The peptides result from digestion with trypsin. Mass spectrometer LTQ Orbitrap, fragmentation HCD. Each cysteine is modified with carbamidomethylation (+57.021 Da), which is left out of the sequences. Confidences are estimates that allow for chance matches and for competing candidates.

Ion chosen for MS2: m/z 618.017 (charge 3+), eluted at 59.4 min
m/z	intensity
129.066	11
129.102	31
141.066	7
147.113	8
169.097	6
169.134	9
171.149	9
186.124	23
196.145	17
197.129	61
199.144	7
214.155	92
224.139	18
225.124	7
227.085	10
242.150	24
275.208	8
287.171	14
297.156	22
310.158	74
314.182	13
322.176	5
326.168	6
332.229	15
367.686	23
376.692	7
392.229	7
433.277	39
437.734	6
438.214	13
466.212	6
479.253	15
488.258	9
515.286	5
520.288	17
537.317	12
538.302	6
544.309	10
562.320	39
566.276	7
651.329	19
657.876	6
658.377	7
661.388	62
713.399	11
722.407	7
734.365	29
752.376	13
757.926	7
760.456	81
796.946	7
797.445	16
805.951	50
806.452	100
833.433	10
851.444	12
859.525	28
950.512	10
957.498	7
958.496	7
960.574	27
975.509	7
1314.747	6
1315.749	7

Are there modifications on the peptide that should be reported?
Yes. Reportable: biotinylation on K6.

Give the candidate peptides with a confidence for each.
1) QLPAQK(+226.08)TVVVETGKK: 90%

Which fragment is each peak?
129.102 is y1-H2O | 147.113 is y1 | 169.097 is internal-PA | 171.149 is internal-VV-CO | 186.124 is internal-GK | 199.144 is internal-VV | 214.155 is a2 | 224.139 is b2-H2O | 225.124 is b2-NH3 | 242.150 is b2 | 275.208 is y2 | 287.171 is internal-TGK | 297.156 is internal-PAQ | 322.176 is b3-NH3 | 332.229 is y3 | 392.229 is b4-H2O | 433.277 is y4 | 437.734 is b6-H2O²⁺ | 488.258 is b7-H2O²⁺ | 520.288 is b5-H2O | 538.302 is b5 | 544.309 is y5-H2O | 562.320 is y5 | 651.329 is internal-PAQK(+226.08) | 657.876 is y10²⁺ | 658.377 is y10²⁺ iso1 | 661.388 is y6 | 713.399 is y11-NH3²⁺ | 752.376 is internal-PAQK(+226.08)T | 760.456 is y7 | 796.946 is y13-H2O²⁺ | 805.951 is y13²⁺ | 851.444 is internal-PAQK(+226.08)TV | 859.525 is y8 | 960.574 is y9 | 975.509 is b7-H2O | 1314.747 is y10 | 1315.749 is y10 iso1

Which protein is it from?
TOX high mobility group box family member 4 (Tox4, Q8BU11), residues 194 to 208.

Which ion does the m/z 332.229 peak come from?
That's y3 at m/z 332.229, in other words the last 3 residues (GKK), charge 1+.

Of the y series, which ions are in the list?
y1, y2, y3, y4, y5, y6, y7, y8, y9, y10 and y13.